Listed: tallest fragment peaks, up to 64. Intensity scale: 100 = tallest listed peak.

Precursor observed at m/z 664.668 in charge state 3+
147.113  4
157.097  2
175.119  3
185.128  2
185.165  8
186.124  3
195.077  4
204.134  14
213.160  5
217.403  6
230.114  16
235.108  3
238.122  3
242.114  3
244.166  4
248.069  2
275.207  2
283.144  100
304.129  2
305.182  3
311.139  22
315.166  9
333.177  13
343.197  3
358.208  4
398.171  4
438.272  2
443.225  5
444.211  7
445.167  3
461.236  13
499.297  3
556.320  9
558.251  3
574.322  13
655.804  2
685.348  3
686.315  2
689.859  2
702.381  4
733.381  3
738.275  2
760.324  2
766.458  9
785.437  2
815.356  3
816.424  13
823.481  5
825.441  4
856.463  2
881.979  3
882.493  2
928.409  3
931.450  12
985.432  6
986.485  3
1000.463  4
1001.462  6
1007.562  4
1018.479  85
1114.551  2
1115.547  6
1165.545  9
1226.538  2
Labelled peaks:
766.46 y(8)
556.32 y(6)
985.43 b(11)
823.48 y(9)
1007.56 y(11)
499.30 y(5)
928.41 b(10)
175.12 y(1)
760.32 b(8)
1226.54 b(14)
Ranking:
1) SGDRGETGPAGP[Oxidation]AGPIGPVGAR	0.40

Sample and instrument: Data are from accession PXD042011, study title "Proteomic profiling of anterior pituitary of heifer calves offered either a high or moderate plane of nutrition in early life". Organism: Bos taurus. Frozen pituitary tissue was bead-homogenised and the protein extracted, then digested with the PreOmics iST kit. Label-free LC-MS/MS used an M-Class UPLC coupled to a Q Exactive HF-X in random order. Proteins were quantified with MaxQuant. Conditions of this sample: material: anterior pituitary; treatment: high plane of nutrition; time: 21 weeks of age. The sample was digested using trypsin. Fragmented using HCD.